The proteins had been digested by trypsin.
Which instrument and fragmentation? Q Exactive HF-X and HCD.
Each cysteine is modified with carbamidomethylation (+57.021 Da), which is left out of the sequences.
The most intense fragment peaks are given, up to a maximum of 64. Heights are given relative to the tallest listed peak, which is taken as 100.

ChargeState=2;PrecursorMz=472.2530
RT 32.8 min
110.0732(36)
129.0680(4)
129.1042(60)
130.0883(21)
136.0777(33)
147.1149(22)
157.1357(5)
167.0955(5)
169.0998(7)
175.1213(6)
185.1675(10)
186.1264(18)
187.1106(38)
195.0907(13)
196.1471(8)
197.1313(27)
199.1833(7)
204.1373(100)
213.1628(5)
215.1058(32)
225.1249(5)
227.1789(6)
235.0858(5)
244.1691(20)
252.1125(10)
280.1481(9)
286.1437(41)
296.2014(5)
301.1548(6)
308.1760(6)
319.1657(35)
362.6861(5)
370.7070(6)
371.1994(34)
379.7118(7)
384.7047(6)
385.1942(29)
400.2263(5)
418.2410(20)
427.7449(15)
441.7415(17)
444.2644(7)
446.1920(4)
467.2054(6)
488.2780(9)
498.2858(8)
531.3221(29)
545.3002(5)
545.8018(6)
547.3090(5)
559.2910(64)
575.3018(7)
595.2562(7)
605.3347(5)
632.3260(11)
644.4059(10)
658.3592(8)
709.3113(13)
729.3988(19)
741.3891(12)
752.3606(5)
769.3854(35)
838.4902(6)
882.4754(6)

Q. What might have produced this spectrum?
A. DVAVPGTER - 0.95

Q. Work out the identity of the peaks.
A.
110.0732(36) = ?
129.0680(4) = ?
129.1042(60) = ?
130.0883(21) = ?
136.0777(33) = ?
147.1149(22) = ?
157.1357(5) = ?
167.0955(5) = ?
169.0998(7) = ?
175.1213(6) = y1
185.1675(10) = ?
186.1264(18) = ?
187.1106(38) = a2
195.0907(13) = ?
196.1471(8) = ?
197.1313(27) = ?
199.1833(7) = ?
204.1373(100) = ?
213.1628(5) = ?
215.1058(32) = b2
225.1249(5) = ?
227.1789(6) = ?
235.0858(5) = ?
244.1691(20) = ?
252.1125(10) = ?
280.1481(9) = y5(2+)
286.1437(41) = b3
296.2014(5) = ?
301.1548(6) = ?
308.1760(6) = ?
319.1657(35) = ?
362.6861(5) = ?
370.7070(6) = ?
371.1994(34) = ?
379.7118(7) = ?
384.7047(6) = ?
385.1942(29) = ?
400.2263(5) = ?
418.2410(20) = ?
427.7449(15) = ?
441.7415(17) = ?
444.2644(7) = ?
446.1920(4) = ?
467.2054(6) = ?
488.2780(9) = ?
498.2858(8) = ?
531.3221(29) = ?
545.3002(5) = ?
545.8018(6) = ?
547.3090(5) = ?
559.2910(64) = y5
575.3018(7) = ?
595.2562(7) = ?
605.3347(5) = ?
632.3260(11) = ?
644.4059(10) = ?
658.3592(8) = y6
709.3113(13) = ?
729.3988(19) = y7
741.3891(12) = a8
752.3606(5) = ?
769.3854(35) = b8
838.4902(6) = ?
882.4754(6) = ?

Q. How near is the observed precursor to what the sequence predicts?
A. Expected m/z 472.2458; deviation +15.2 ppm.

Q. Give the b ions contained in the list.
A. b2, b3 and b8.

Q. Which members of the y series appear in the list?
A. y1, y5, y6 and y7.

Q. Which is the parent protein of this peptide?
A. Aspartyl/glutamyl-tRNA(Asn/Gln) amidotransferase subunit C (gatC, A0AAW9JYV2, Carnobacterium maltaromaticum), residues 65 to 73.